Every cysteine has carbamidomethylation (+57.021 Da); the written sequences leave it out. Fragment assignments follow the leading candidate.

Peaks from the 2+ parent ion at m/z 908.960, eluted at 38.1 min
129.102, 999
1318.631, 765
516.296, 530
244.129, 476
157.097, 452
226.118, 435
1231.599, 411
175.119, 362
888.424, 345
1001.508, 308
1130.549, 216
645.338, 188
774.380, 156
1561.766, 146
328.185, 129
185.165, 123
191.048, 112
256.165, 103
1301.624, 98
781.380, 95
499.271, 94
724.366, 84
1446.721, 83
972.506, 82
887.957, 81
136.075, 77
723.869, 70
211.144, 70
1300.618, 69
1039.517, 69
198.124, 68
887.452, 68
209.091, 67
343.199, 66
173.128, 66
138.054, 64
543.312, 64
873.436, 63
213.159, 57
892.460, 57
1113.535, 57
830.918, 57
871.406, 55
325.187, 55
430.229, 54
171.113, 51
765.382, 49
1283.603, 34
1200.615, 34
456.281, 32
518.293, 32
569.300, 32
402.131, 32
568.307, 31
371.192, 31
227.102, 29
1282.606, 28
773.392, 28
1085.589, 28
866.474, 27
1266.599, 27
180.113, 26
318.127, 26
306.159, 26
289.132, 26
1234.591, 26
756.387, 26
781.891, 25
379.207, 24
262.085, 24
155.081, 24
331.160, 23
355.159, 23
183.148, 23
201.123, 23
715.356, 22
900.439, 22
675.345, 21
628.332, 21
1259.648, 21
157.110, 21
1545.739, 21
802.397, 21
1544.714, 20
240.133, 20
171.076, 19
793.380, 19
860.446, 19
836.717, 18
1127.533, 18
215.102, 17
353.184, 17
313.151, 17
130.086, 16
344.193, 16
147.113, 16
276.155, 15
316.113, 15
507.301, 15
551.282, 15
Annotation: a1 at 129.102 | y11 at 1318.631 | y4 at 516.296 | internal-DK at 244.129 | b1 at 157.097 | y10 at 1231.599 | y1 at 175.119 | y7 at 888.424 | y8 at 1001.508 | y9 at 1130.549 | y5 at 645.338 | y6 at 774.380 | y13 at 1561.766 | b2 at 256.165 | b11 at 1301.624 | y13^2 at 781.380 | y4-NH3 at 499.271 | y12^2 13C at 724.366 | y12 at 1446.721 | y12^2 at 723.869 | internal-PL at 211.144 | y11-H2O at 1300.618 | internal-EP-H2O at 209.091 | a3 at 343.199 | y14^2 at 830.918 | y7-NH3 at 871.406 | internal-VDKS at 430.229 | b11-H2O at 1283.603 | b5-H2O at 568.307 | b3 at 371.192 | internal-EP at 227.102 | internal-STE at 318.127 | y2 at 306.159 | y2-NH3 at 289.132 | b13^2 at 756.387 | internal-DKS at 331.160 | internal-PL-CO at 183.148 | y12-NH3^2 at 715.356 | precursor-NH3^2 at 900.439 | y1-H2O at 157.110 | y13-NH3 at 1544.714 | internal-VD at 215.102 | b3-H2O at 353.184 | internal-DKS-H2O at 313.151
First choice: (carb)-LVDKSTELNEEPLMR
Reliability: 99%
Other possibilities: nothing close
Modifications: carbamylation on the N-terminus
Monoisotopic mass: 1815.9037 Da
Share of listed intensity explained: 72%
Source protein: Collagen alpha-3(VI) chain (COL6A3, P12111)
Organism: Homo sapiens
Precursor neutral mass: 1815.905 Da
Stretches of unproven order: P12-L13

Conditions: The sample under study is from Homo sapiens. Experimental condition: material: lung tissue; clinical group: lung squamous cell carcinoma tumor; method: label-free LC-MS/MS, Q Exactive, basic reversed-phase fractionation; fraction: bRPLC fraction 07. Digested with trypsin. Acquired with HCD fragmentation.